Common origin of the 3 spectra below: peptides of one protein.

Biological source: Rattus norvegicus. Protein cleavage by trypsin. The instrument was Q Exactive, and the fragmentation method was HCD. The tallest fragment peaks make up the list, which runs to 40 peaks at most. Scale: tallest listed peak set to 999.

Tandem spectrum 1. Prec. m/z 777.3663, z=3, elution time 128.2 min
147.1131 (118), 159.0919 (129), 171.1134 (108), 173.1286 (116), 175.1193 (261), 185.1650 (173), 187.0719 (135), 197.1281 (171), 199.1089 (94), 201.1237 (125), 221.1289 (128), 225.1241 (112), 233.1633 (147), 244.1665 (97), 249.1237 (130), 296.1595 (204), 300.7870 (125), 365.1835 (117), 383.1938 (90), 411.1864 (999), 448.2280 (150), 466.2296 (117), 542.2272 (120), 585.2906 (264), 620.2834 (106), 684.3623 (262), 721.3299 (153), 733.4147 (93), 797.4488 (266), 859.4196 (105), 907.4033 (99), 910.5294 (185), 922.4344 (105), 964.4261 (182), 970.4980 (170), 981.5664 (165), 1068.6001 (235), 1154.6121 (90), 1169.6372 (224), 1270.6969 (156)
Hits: {"[Gln->pyro-Glu]-QIADMAGC[Carbamidomethyl]ETTTSAIIVHC[Carbamidomethyl]LR": 0.99}
Assigned peaks:
411.1864 b(4)
797.4488 y(6)
585.2906 y(4)
684.3623 y(5)
175.1193 y(1)
1068.6001 y(9)
1169.6372 y(10)
296.1595 b(3)
910.5294 y(7)
197.1281 a(2)
981.5664 y(8)
1270.6969 y(11)
448.2280 y(3)
187.0719 AD internal
542.2272 b(5)
225.1241 b(2)
859.4196 y(15)++
383.1938 a(4)

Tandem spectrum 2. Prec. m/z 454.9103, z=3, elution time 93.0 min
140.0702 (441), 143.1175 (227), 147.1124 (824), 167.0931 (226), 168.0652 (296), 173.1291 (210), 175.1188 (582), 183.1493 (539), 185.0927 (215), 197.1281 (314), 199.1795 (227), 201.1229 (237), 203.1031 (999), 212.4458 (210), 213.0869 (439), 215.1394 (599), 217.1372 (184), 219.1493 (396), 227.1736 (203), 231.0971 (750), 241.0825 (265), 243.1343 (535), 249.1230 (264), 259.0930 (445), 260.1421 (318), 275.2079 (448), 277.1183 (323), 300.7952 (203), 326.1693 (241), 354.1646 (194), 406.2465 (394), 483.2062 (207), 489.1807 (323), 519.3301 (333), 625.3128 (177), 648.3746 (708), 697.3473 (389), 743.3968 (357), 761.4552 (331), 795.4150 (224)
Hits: {"TEEELLEIMKK": 0.99}
Assigned peaks:
203.1031 a(2)
147.1124 y(1)
231.0971 b(2)
648.3746 y(5)
215.1394 EL-CO internal
243.1343 EL internal
275.2079 y(2)
259.0930 EE internal
213.0869 b(2)-H2O
406.2465 y(3)
519.3301 y(4)
761.4552 y(6)
489.1807 b(4)
260.1421 MK internal
241.0825 EE-H2O internal
199.1795 LL-CO internal
227.1736 LL internal

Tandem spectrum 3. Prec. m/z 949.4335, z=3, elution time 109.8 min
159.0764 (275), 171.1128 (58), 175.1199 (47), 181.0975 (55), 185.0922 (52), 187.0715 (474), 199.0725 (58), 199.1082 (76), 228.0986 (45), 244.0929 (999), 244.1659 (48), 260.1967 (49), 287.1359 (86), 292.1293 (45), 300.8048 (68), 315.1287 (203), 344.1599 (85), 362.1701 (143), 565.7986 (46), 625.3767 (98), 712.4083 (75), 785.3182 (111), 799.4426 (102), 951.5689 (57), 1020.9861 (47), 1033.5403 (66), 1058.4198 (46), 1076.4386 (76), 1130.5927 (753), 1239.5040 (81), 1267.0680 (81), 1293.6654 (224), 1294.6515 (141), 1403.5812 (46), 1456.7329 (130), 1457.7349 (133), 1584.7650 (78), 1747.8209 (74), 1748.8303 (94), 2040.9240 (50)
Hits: {"DAGAPTYMYEYQYYPSFSSPQRPK": 0.99}
Assigned peaks:
244.0929 b(3)
1130.5927 y(10)
187.0715 b(2)
159.0764 a(2)
1293.6654 y(11)
315.1287 b(4)
362.1701 PTY internal
1457.7349 y(12) isotope
1456.7329 y(12)
785.3182 PTYMYE internal
799.4426 y(7)
625.3767 y(5)
1748.8303 y(14) isotope
287.1359 a(4)
344.1599 PTY-H2O internal
1584.7650 y(13)
199.1082 PT internal
712.4083 y(6)
1747.8209 y(14)
1033.5403 y(9)
171.1128 PT-CO internal
181.0975 PT-H2O internal
185.0922 PS internal
244.1659 y(2)
565.7986 y(10)++
292.1293 YQ internal

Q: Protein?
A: Liver carboxylesterase 1F (Ces1f, Q64573).

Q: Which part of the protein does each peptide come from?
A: QIADMAGCETTTSAIIVHCLR (266-286), TEEELLEIMKK (289-299), DAGAPTYMYEYQYYPSFSSPQRPK (437-460).

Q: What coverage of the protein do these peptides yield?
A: The coverage comes to 56 of 561 residues, or 10%.